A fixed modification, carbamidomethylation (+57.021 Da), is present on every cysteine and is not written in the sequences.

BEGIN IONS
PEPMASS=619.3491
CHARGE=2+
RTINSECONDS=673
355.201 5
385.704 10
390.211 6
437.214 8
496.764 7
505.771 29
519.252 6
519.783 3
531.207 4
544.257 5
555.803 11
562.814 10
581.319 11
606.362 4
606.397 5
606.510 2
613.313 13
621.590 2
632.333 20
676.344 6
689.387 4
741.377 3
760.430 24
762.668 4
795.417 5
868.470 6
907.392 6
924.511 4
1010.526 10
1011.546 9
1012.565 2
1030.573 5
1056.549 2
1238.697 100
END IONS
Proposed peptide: KVSYKIENTR
Certainty: 99%
Mods: none | Elemental formula: C54H92N16O17 | Calculated monoisotopic mass: 1236.6826 Da | Error: +0.8 ppm | Share of listed intensity explained: 30% | Protein's organism: Brucella abortus | Order taken from the database: K1-V2, S3-Y4, N8-R10
Peak labels: 390.211: y3, 519.252: y4, 632.333: y5, 760.430: y6, 1010.526: y8, 505.771: y8++, 606.362: b5, 496.764: y8-H2O++

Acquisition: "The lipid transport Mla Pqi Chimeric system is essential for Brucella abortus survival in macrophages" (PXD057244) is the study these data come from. The sample was prepared from Brucella abortus. Conditions of this sample: material: cell lysate; extract: Strep-tag affinity pull-down of MpcA (MagStrep XT beads). Digest: trypsin. The data come from timsTOF Pro.